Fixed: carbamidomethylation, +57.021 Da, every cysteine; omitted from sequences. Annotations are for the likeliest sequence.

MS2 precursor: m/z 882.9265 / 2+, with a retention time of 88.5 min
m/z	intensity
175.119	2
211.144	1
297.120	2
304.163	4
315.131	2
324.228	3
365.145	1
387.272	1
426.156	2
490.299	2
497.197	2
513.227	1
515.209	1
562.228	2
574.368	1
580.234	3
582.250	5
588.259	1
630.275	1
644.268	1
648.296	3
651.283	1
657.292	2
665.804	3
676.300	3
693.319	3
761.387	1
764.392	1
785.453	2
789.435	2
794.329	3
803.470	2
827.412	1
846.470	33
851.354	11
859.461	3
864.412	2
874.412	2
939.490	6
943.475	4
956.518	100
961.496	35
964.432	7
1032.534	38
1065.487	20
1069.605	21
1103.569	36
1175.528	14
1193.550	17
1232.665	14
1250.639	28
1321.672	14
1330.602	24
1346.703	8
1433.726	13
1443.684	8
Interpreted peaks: 1032.534 = y10 | 1103.569 = y11 | 961.496 = y9 | 846.470 = y8 | 1250.639 = y12 | 1321.672 = y13 | 490.299 = y4 | 497.197 = b5-H2O | 874.412 = parent-NH3^2 | 315.131 = b3 | 297.120 = b3-H2O | 175.119 = y1 | 644.268 = b6-H2O | 761.387 = y15^2 | 515.209 = b5
Proposed peptide: ENAEAFAAN[Deamidated]GGIETTIR (confidence 99%)
PTMs: deamidation on N9 | Chemical formula: C74H117N21O29 | Theoretical neutral mass: 1763.8326 Da | Precursor error: +3.3 ppm | Intensity explained: 38% | Bond coverage: 10 of 16 | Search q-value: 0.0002 | Neutral mass: 1763.838 Da | Residues the ladder does not order: E1-N2, G10-E13, T14-I16

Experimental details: The study covers Homo sapiens and Toxoplasma gondii RH. Enzymatic digestion was performed using trypsin. The peptides were measured on Q Exactive HF.